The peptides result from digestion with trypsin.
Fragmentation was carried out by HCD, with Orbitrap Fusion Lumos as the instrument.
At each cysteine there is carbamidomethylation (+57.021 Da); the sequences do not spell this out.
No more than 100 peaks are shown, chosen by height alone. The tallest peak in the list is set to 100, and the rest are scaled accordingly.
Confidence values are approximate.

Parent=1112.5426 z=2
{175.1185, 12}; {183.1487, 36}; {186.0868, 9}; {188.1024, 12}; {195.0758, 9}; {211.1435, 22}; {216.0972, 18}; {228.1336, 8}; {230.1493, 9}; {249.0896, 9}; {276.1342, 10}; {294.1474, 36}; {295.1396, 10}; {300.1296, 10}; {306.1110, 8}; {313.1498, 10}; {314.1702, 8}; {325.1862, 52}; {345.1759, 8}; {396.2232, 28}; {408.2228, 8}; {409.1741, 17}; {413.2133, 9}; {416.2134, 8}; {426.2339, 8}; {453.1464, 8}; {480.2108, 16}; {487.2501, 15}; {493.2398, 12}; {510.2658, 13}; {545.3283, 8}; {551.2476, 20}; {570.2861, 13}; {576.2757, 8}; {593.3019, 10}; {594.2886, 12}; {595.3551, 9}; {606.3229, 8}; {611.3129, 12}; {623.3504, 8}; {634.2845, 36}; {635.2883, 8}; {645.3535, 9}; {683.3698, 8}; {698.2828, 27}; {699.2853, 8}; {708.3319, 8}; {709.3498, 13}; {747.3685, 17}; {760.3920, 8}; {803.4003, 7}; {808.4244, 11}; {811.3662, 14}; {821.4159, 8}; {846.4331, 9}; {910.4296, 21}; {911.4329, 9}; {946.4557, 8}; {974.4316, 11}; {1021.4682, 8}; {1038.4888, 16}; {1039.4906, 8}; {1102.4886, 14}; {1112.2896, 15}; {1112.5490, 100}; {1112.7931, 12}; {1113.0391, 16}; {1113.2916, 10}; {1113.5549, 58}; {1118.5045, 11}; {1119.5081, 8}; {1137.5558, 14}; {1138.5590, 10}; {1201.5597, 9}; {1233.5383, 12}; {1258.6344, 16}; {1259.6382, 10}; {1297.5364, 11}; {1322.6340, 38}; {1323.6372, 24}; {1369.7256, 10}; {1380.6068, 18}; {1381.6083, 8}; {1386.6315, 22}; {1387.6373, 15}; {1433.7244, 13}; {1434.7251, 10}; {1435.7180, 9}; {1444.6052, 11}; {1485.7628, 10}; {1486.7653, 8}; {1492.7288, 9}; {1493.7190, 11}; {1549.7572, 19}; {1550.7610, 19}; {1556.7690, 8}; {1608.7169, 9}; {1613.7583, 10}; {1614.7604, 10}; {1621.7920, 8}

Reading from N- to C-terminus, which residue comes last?
K (lysine).

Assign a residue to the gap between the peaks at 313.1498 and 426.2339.
The spacing comes out at 113.0841. That corresponds to leucine or isoleucine (L/I), residue mass 113.0841.

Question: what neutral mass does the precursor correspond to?
Applying (m/z − 1.00728) × 2 yields 2223.071 Da.

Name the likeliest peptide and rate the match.
NTPINAGGIGQVQYIM[Oxidation]AADM[Oxidation]K
Match probability: 99%

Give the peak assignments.
294.1474: y2; 409.1741: y3; 480.2108: y4; 551.2476: y5; 698.2828: y6; 811.3662: y7; 974.4316: y8; 1102.4886: y9; 1201.5597: y10; 1386.6315: y12; 1613.7583: y15; 216.0972: b2; 313.1498: b3; 426.2339: b4; 611.3129: b6; 230.1493: y2-CH4SO; 276.1342: y2-H2O; 345.1759: y3-CH4SO; 416.2134: y4-CH4SO; 487.2501: y5-CH4SO; 634.2845: y6-CH4SO; 747.3685: y7-CH4SO; 910.4296: y8-CH4SO; 1038.4888: y9-CH4SO; 1137.5558: y10-CH4SO; 1322.6340: y12-CH4SO; 1435.7180: y13-CH4SO; 1549.7572: y15-CH4SO; 295.1396: b3-H2O; 408.2228: b4-H2O; 593.3019: b6-H2O; 594.2886: b6-NH3; 708.3319: b8-NH3; 821.4159: b9-NH3; 188.1024: a2; 186.0868: AGG internal; 228.1336: GGI internal; 300.1296: NAGG internal; 325.1862: PIN internal; 396.2232: PINA internal; 413.2133: GQVQ internal; 510.2658: PINAGG internal; 635.2883: y6-CH4SO isotope; 699.2853: y6 isotope; 911.4329: y8-CH4SO isotope; 1039.4906: y9-CH4SO isotope; 1138.5590: y10-CH4SO isotope; 1323.6372: y12-CH4SO isotope; 1387.6373: y12 isotope; 1550.7610: y15-CH4SO isotope; 1614.7604: y15 isotope

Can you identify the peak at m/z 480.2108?
The ion at m/z 480.2108 is y4, corresponding to the last 4 residues (ADMK), charge 1+.

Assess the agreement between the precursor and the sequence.
The theoretical value, m/z 1112.5405, yields a relative error of +1.9 ppm.